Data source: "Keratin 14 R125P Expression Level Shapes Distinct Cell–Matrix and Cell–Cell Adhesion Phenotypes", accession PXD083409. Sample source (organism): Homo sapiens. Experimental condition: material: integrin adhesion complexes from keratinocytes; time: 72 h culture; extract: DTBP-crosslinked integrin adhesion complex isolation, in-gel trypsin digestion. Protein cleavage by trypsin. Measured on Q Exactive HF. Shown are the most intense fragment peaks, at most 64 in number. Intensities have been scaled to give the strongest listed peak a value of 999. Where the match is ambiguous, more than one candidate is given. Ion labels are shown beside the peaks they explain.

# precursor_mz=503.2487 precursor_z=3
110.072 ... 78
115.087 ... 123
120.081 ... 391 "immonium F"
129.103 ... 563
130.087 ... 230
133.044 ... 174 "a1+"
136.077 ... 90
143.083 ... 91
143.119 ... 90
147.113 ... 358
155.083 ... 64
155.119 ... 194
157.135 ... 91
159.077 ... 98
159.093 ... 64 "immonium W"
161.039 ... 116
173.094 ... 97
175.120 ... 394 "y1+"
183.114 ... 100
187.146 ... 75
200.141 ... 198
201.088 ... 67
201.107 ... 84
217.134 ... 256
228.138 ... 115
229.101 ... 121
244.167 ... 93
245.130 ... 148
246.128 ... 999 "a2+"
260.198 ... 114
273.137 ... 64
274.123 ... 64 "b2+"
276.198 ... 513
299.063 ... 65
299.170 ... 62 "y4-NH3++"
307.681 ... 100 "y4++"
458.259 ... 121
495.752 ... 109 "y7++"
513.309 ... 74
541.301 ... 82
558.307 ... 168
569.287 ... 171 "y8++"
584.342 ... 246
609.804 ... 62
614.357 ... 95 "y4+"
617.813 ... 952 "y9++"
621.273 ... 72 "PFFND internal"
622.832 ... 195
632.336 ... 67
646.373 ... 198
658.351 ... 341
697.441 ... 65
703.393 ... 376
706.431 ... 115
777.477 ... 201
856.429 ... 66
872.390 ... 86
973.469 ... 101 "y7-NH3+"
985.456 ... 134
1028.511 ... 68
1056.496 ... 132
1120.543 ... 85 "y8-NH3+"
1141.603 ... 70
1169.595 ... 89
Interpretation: C[Carbamidomethyl]LPFFNDRPWR
Reliability: 99%
PTMs: carbamidomethylation on C1 | Formula: C70H98N20O16S | Calculated mass: 1506.7190 Da | Precursor error: +3.5 ppm | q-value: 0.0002 | Source protein: Laminin subunit gamma-1 (LAMC1, P11047) | Location: 319-329 | Neutral mass: 1506.724 Da | Order not fixed by the main ion series: C1-L2, F5-D7, R8-W10